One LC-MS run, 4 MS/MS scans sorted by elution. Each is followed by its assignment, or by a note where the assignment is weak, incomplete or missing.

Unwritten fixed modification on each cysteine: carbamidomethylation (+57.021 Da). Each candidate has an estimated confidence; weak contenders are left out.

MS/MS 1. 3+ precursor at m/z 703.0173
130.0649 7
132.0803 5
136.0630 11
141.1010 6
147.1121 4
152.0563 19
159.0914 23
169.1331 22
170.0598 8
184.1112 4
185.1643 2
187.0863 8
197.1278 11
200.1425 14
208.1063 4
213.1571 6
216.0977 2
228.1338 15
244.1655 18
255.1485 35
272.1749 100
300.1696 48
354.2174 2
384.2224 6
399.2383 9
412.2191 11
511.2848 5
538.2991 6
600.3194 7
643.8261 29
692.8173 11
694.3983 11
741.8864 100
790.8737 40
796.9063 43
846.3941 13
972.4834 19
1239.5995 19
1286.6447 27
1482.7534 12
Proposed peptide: WIVQPVSGAVYDRPGAS[+79.9663]PK 98%
Molecular formula: C93H144N25O29P; Error: +0.1 ppm; From protein: Nuclear pore complex protein Nup160 (NUP160, Q12769); Observed mass: 2106.030 Da
Marked peaks: 147.1121: y1+ | 159.0914: W immonium | 169.1331: internal-PV-CO | 185.1643: internal-IV-CO | 197.1278: internal-PV | 213.1571: internal-IV | 216.0977: internal-SGA | 228.1338: internal-VQ | 244.1655: y2+ | 272.1749: a2+ | 300.1696: b2+ | 384.2224: y4-H3PO4+ | 399.2383: b3+ | 412.2191: internal-QPVS | 511.2848: internal-PVSGAV | 538.2991: y6-H3PO4+ | 643.8261: y13-H3PO4++ | 692.8173: y13++ | 694.3983: y7-H3PO4+ | 741.8864: y15-H3PO4++ | 790.8737: y15++ | 846.3941: y16-NH3++ | 972.4834: y9-H3PO4+ | 1286.6447: y13-H3PO4+ | 1482.7534: y15-H3PO4+

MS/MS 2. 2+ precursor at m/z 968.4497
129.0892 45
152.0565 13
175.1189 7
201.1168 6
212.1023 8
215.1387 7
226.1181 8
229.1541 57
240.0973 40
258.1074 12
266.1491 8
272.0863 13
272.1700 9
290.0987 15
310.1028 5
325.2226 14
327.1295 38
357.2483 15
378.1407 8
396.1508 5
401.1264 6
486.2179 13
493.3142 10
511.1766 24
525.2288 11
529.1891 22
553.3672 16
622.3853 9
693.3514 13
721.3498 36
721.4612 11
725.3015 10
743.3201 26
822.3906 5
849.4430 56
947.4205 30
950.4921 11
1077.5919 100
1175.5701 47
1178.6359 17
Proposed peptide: EQSSDLTPSGDVS[+79.9663]PVKPL 90%
Molecular formula: C79H131N20O34P; Error: -1.3 ppm; From protein: Microprocessor complex subunit DGCR8 (DGCR8, Q8WYQ5); Observed mass: 1934.885 Da
Marked peaks: 215.1387: internal-LT | 229.1541: y2+ | 240.0973: b2-H2O+ | 258.1074: b2+ | 272.0863: internal-SSD-H2O | 290.0987: internal-SSD | 325.2226: internal-PVK | 327.1295: b3-H2O+ | 357.2483: y3+ | 529.1891: b5-H2O+ | 553.3672: y5+ | 622.3853: y6-H3PO4+ | 721.4612: y7-H3PO4+ | 743.3201: b7-H2O+ | 1077.5919: y11-H3PO4+ | 1175.5701: y11+ | 1178.6359: y12-H3PO4+

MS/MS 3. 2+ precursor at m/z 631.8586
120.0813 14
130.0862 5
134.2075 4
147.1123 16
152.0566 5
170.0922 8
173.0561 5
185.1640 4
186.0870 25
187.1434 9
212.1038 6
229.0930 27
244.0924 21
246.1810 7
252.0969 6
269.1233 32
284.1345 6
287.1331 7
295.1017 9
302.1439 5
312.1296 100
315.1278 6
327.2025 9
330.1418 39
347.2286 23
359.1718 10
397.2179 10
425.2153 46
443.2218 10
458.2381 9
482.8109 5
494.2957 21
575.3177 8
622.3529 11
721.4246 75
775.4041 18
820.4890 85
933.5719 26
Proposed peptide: [+43.0058]-GQTLVVQFTVK 90%
Molecular formula: C57H95N15O17; Error: -0.3 ppm; From protein: Calreticulin (CALR, P27797); Observed mass: 1261.703 Da
Marked peaks: 120.0813: F immonium | 130.0862: y1-NH3+ | 147.1123: y1+ | 229.0930: b2+ | 246.1810: y2+ | 302.1439: a3+ | 312.1296: b3-H2O+ | 327.2025: internal-VVQ | 330.1418: b3+ | 347.2286: y3+ | 425.2153: b4-H2O+ | 443.2218: b4+ | 494.2957: y4+ | 622.3529: y5+ | 721.4246: y6+ | 820.4890: y7+ | 933.5719: y8+

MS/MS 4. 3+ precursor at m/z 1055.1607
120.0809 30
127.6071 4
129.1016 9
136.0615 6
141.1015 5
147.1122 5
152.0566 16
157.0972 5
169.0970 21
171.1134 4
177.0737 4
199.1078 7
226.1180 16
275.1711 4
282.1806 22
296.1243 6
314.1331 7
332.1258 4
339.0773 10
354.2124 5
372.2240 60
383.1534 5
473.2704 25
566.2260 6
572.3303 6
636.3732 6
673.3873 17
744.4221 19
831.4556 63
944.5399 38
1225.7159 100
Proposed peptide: N[+0.9840]S[+79.9663]FSFSDEKLNSPTDSTPALLSATVTPQK 80%; else NS[+79.9663]FSFSDEKLN[+0.9840]SPTDSTPALLSATVTPQK 10%; else anything else 10%
From protein: Regulator of cell cycle RGCC (RGCC, Q9H4X1); Observed mass: 3162.460 Da
Marked peaks (first sequence): 120.0809: F immonium | 129.1016: y1-H2O+ | 141.1015: internal-PA-CO | 147.1122: y1+ | 169.0970: internal-PA | 171.1134: internal-PT-CO | 199.1078: internal-PT | 226.1180: internal-PQ | 275.1711: y2+ | 282.1806: internal-PAL | 296.1243: internal-PTD-H2O | 314.1331: internal-PTD | 332.1258: b3-H3PO4+ | 354.2124: y3-H2O+ | 372.2240: y3+ | 473.2704: y4+ | 566.2260: b5-H3PO4+ | 673.3873: y6+ | 744.4221: y7+ | 831.4556: y8+ | 944.5399: y9+ | 1225.7159: y12+

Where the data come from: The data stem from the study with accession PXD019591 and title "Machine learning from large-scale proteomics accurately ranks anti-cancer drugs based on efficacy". The sample under study is from Homo sapiens. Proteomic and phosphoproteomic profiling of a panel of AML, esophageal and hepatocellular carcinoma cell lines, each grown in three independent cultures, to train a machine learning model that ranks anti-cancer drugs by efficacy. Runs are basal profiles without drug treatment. Urea lysis, trypsin digestion, Oasis HLB desalting, TiO2 phosphopeptide enrichment; LC-MS/MS on Dionex UltiMate 3000 with Q Exactive Plus, 60 min gradient, data-dependent HCD acquisition. The sample was digested using trypsin. Instrument for these spectra: Q Exactive Plus.